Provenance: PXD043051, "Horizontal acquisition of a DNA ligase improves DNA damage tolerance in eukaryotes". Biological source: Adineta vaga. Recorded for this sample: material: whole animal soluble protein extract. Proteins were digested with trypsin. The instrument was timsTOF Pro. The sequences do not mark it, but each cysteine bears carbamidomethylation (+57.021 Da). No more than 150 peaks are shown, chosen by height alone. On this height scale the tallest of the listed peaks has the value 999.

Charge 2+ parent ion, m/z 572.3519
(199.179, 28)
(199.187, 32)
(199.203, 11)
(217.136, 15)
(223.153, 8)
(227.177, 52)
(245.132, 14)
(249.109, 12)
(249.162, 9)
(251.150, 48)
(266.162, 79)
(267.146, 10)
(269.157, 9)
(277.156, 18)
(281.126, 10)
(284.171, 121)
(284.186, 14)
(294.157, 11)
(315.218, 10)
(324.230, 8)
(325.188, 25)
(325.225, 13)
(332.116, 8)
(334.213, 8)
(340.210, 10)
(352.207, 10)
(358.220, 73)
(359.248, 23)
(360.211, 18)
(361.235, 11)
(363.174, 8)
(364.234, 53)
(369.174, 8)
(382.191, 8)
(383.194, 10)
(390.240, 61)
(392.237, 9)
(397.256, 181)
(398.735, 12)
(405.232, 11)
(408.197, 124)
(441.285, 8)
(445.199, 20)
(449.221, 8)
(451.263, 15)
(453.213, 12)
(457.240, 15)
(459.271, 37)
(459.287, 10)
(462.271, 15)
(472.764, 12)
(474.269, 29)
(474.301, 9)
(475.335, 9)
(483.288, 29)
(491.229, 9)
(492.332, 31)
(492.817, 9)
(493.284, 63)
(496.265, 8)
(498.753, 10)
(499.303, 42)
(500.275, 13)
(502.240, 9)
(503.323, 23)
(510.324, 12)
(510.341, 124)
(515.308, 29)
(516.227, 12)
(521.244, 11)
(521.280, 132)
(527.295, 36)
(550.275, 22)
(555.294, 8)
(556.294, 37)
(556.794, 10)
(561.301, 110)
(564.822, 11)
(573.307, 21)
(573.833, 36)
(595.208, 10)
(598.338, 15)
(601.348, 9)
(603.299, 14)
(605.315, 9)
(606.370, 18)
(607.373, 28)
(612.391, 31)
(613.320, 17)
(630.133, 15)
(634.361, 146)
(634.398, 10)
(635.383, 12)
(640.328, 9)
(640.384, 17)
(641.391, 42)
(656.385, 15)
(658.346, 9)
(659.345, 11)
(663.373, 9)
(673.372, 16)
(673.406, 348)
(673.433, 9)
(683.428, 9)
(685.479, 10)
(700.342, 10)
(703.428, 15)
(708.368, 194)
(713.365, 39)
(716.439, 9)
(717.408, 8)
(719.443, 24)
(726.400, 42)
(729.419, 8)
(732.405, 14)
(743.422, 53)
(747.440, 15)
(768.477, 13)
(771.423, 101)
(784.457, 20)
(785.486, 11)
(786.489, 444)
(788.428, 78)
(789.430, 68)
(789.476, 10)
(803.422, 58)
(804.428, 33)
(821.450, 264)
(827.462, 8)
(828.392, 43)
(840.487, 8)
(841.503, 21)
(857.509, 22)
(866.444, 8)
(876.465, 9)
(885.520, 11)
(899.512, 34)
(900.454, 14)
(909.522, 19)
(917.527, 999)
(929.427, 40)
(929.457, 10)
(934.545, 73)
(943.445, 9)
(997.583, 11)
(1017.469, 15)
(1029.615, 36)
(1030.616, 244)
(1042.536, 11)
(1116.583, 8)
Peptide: IIMLYILHK [99%]
PTMs: none
Intensity explained: 57%
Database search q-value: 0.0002
Measured neutral mass: 1142.689 Da
Fragment assignments: 199.18: a2, 217.14: int IM-CO, 227.18: b2, 245.13: int IM, 249.16: int LY-CO, 251.15: int LH, 266.16: y2-H2O, 267.15: y2-NH3, 277.16: int LY, 284.17: y2, 340.21: b3-H2O, 358.22: b3, 364.23: int ILH, 390.24: int LYI, 397.26: y3, 408.20: int MLY, 459.27: y7++, 492.33: y4-H2O, 499.30: b8++, 503.32: int LYIL, 510.34: y4, 521.28: int IMLY, 527.30: int YILH, 606.37: a5, 634.36: b5, 656.39: y5-NH3, 673.41: y5, 747.44: b6, 786.49: y6, 917.53: y7, 997.58: b8, 1030.62: y8